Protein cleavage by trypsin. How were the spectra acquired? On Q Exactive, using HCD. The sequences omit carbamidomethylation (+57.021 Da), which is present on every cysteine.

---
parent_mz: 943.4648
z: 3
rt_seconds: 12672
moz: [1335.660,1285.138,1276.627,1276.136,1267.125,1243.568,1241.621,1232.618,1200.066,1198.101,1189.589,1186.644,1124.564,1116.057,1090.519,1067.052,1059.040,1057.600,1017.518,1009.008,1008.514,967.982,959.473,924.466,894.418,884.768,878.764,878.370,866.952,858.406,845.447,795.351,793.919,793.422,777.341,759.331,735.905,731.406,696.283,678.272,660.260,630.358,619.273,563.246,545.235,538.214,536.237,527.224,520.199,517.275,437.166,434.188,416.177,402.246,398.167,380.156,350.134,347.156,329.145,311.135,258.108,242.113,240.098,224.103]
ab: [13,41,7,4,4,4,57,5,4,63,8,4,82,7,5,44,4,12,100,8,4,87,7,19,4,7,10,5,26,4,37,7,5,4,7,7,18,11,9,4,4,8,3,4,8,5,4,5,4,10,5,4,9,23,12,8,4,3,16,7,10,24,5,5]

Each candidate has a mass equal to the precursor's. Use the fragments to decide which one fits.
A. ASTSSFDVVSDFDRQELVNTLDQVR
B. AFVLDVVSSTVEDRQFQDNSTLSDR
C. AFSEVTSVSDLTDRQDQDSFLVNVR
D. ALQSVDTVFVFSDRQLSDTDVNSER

The answer is ASTSSFDVVSDFDRQELVNTLDQVR, option A. Per candidate, the matched b and y ions number 24 for A, 0 for B, 0 for C and 0 for D.

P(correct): 99%
Fragment ions: 402.246: y3 +QVR; 517.275: y4 +D; 630.358: y5 +L; 731.406: y6 +T; 845.447: y7 +N; 1057.600: y9 +LV; 1186.644: y10 +E; 735.905: y12++ +RQ; 793.422: y13++ +D; 866.952: y14++ +F; 924.466: y15++ +D; 967.982: y16++ +S; 1017.518: y17++ +V; 1067.052: y18++ +V; 1124.564: y19++ +D; 1198.101: y20++ +F; 1241.621: y21++ +S; 1285.138: y22++ +S; 1335.660: y23++ +T; 347.156: b4; 434.188: b5 +S; 696.283: b7 +FD; 795.351: b8 +V; 894.418: b9 +V; 959.473: y16-NH3++; 1008.514: y17-H2O++; 1009.008: y17-NH3++; 1116.057: y19-NH3++; 1189.589: y20-NH3++; 1232.618: y21-H2O++; 1276.136: y22-H2O++; 1276.627: y22-NH3++; 242.113: b3-H2O; 329.145: b4-H2O; 416.177: b5-H2O; 563.246: b6-H2O; 678.272: b7-H2O; 777.341: b8-H2O; 240.098: int. QE-H2O; 258.108: int. QE; 350.134: int. SFD; 437.166: int. SSFD; 793.919: y13++ isotope